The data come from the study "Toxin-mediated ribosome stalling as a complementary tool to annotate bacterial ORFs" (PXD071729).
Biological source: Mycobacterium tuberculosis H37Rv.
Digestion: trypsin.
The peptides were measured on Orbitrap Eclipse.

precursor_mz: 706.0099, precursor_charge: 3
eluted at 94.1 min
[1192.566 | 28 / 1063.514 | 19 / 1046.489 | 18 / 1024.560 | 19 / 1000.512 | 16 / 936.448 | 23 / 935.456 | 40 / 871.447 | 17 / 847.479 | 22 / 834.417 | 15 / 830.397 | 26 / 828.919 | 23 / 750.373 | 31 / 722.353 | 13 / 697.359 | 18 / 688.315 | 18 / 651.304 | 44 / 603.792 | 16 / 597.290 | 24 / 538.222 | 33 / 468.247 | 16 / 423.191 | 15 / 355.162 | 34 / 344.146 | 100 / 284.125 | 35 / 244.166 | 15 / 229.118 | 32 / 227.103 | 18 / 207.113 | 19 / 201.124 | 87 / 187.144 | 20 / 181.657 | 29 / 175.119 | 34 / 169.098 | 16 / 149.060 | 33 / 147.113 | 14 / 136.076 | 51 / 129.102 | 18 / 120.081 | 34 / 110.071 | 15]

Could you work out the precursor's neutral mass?
2115.008 Da, found by subtracting 1.00728 from the m/z and multiplying the difference by 3.

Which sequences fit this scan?
1. DLDLPADALEQGQVIDM(ox)EK 99%

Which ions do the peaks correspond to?
147.113	y1 +K
423.191	y3 +M(ox)E
538.222	y4 +D
651.304	y5 +I
750.373	y6 +V
935.456	y8 +GQ
1063.514	y9 +Q
1192.566	y10 +E
830.397	y15(2+)
229.118	b2 +DL
344.146	b3 +D
129.102	y1-H2O
1046.489	y9-NH3
201.124	a2
169.098	internal-PA
284.125	internal-PAD
355.162	internal-PADA
468.247	internal-PADAL
597.290	internal-PADALE

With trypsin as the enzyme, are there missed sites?
None.